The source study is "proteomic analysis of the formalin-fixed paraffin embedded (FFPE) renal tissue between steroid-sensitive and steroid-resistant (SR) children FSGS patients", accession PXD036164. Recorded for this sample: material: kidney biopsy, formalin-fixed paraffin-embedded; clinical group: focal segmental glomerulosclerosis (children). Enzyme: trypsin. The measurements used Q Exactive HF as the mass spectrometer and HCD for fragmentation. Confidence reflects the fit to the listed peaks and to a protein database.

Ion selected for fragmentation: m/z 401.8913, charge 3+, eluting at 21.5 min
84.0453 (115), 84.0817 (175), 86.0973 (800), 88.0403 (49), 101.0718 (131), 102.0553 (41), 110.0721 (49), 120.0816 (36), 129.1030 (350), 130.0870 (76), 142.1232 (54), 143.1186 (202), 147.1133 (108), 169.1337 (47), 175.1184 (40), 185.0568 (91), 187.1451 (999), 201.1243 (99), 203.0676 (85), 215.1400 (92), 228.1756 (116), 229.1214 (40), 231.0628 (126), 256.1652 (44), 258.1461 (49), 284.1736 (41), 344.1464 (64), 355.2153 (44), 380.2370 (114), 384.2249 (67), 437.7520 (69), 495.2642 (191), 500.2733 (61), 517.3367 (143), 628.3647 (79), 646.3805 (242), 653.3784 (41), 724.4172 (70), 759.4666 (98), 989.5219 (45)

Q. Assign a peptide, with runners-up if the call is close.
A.
  DLSELEEKLK (confidence 0.99)

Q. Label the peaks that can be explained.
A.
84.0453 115 immonium E-18
84.0817 175 immonium K-17
86.0973 800 immonium L/I
88.0403 49 a1
101.0718 131 ?
102.0553 41 immonium E
110.0721 49 ?
120.0816 36 ?
129.1030 350 y1-18
130.0870 76 y1-17
142.1232 54 ?
143.1186 202 ?
147.1133 108 y1
169.1337 47 ?
175.1184 40 ?
185.0568 91 ?
187.1451 999 ?
201.1243 99 a2
203.0676 85 ?
215.1400 92 ?
228.1756 116 ?
229.1214 40 b2
231.0628 126 ?
256.1652 44 ?
258.1461 49 ?
284.1736 41 ?
344.1464 64 ?
355.2153 44 ?
380.2370 114 y6^2
384.2249 67 ?
437.7520 69 ?
495.2642 191 ?
500.2733 61 internal-LEEK
517.3367 143 y4
628.3647 79 y5-18
646.3805 242 y5
653.3784 41 ?
724.4172 70 ?
759.4666 98 y6
989.5219 45 ?